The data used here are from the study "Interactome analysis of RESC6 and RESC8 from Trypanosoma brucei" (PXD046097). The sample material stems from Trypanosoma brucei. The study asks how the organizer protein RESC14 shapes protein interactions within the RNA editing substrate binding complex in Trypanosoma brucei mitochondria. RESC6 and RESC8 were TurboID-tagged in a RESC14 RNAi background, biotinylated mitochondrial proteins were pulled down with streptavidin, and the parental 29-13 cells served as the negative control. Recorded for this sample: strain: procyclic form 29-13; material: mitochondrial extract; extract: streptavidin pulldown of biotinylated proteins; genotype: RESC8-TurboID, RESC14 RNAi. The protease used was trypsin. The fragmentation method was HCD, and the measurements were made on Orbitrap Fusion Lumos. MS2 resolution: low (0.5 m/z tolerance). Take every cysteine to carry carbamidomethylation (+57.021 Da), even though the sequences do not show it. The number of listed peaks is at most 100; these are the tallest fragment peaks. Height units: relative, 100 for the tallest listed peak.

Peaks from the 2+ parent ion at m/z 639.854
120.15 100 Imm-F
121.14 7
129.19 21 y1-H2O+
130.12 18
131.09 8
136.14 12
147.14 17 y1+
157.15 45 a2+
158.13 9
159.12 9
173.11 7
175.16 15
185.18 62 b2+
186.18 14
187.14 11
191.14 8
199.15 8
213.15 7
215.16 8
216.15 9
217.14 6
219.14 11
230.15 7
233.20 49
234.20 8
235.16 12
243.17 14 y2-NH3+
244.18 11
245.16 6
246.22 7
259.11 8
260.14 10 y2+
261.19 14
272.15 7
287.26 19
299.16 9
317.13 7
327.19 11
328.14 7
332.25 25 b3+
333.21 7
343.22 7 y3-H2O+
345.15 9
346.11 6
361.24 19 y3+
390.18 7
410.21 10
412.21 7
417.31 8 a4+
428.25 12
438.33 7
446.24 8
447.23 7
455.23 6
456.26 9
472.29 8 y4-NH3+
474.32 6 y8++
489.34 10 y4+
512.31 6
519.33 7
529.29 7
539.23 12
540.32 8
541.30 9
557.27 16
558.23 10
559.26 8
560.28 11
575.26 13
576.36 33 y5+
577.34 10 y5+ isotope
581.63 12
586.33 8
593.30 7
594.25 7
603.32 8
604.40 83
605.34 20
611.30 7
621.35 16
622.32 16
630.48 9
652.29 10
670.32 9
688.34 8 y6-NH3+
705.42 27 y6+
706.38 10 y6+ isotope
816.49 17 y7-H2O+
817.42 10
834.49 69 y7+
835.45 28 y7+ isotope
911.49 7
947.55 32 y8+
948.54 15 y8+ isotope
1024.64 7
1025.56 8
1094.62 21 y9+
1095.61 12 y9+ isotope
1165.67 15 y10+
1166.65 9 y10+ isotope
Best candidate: IAFIEESQTIK
Estimated probability: 99%
Lower-ranked matches: nothing close
Mods: none | Chemical formula: C58H95N13O19 | Share of listed intensity explained: 45% | Bonds covered: 10 of 10 | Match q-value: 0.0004 | Taxon: Trypanosoma brucei